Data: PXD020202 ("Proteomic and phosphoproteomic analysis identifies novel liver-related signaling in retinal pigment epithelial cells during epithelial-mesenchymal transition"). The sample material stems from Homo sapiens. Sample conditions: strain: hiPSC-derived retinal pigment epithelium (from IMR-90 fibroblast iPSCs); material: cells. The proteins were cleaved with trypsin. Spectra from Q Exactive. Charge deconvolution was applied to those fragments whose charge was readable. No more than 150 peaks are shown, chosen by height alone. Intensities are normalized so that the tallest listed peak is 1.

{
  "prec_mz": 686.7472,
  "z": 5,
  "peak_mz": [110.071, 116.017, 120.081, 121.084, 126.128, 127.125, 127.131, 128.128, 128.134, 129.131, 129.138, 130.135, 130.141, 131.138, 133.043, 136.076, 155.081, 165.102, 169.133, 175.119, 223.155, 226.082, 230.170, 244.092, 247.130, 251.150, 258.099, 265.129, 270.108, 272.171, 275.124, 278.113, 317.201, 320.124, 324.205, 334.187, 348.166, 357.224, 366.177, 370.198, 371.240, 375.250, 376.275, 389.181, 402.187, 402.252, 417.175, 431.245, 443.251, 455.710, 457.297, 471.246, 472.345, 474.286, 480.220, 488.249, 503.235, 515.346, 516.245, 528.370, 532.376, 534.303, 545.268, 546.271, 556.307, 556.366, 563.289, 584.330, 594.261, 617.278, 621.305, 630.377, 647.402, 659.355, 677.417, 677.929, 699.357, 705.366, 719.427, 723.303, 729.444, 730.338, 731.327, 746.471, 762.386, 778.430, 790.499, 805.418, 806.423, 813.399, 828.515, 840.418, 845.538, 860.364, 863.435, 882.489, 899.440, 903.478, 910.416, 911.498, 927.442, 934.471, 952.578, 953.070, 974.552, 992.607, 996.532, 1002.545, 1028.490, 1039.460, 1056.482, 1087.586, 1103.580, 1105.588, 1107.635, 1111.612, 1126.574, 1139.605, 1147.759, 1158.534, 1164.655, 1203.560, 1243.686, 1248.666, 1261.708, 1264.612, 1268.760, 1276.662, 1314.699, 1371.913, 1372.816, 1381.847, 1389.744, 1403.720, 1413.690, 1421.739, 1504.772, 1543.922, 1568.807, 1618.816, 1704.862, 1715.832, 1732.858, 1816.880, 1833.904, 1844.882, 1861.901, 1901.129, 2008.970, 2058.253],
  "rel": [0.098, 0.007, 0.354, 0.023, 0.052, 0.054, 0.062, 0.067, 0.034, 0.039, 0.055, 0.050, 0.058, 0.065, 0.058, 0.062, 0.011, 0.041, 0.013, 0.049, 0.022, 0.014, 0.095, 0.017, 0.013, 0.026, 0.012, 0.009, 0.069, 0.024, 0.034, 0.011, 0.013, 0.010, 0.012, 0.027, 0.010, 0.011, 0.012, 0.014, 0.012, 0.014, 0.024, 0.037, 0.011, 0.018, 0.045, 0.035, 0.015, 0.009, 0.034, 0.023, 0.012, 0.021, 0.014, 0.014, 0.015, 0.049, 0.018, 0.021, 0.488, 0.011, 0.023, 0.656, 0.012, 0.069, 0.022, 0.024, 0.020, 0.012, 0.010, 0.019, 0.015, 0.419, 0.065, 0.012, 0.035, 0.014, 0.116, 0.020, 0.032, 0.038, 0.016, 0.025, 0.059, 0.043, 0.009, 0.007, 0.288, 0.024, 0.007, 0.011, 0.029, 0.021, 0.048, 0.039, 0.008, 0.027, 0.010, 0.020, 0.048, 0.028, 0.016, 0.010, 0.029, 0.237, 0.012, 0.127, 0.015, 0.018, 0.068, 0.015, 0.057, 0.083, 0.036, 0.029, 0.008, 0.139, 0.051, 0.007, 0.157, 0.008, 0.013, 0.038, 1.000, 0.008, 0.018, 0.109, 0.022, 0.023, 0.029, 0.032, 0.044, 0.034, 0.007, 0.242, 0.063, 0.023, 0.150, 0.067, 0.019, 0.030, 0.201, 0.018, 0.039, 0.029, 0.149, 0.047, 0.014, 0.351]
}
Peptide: [TMT6plex]-SNDLFPVHHLDNNEFC[Carbamidomethyl]PGDFVVDK[TMT6plex]R
Est. probability: 0.99
Modified residues: a TMT 6/10/11-plex tag on the N-terminus, carbamidomethylation on C16 and a TMT 6/10/11-plex tag on K24
Elemental formula: C147[13C]8H231N39[15N]2O45S
Calculated monoisotopic mass: 3428.6978 Da
Error: +0.5 ppm
Share of listed intensity explained: 76%
Bonds covered: 24 of 24
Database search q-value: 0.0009
Precursor neutral mass: 3428.700 Da
Peaks accounted for: 175.119 = y1, 532.376 = y2, 647.402 = y3, 324.205 = y3^2+, 746.471 = y4, 845.538 = y5, 992.607 = y6, 1107.635 = y7, 1164.655 = y8, 1261.708 = y9, 1421.739 = y10, 1568.807 = y11, 317.201 = b1, 431.245 = b2, 546.271 = b3, 659.355 = b4, 806.423 = b5, 903.478 = b6, 1002.545 = b7, 1139.605 = b8, 1276.662 = b9, 1389.744 = b10, 1504.772 = b11, 1618.816 = b12, 1732.858 = b13, 1861.901 = b14, 621.305 = b14^3+, 2008.970 = b15, 515.346 = y2-17, 630.377 = y3-17, 729.444 = y4-17, 828.515 = y5-17, 1403.720 = y10-18, 840.418 = y12-18^2+, 1715.832 = b13-17, 1844.882 = b14-17, 778.430 = a5, 974.552 = a7, 1111.612 = a8, 1248.666 = a9, 1704.862 = a13, 1833.904 = a14, 155.081 = int(PG), 223.155 = int(HL-28), 226.082 = int(NE-18), 244.092 = int(NE), 247.130 = int(HH-28), 251.150 = int(HL), 270.108 = int(PGD), 275.124 = int(HH), 320.124 = int(GDF), 334.187 = int(PVH), 366.177 = int(HLD), 417.175 = int(PGDF), 471.246 = int(PVHH), 480.220 = int(HLDN), 503.235 = int(HHLD), 516.245 = int(PGDFV), 584.330 = int(PVHHL), 699.357 = int(PVHHLD), 110.071 = immonium H, 120.081 = immonium F, 133.043 = immonium C(cam), 230.170 = whole tag, 126.128 = reporter ion, 127.125 = reporter ion, 127.131 = reporter ion, 128.128 = reporter ion, 128.134 = reporter ion, 129.131 = reporter ion, 129.138 = reporter ion, 130.135 = reporter ion, 130.141 = reporter ion, 131.138 = reporter ion, 121.084 = immonium F 13C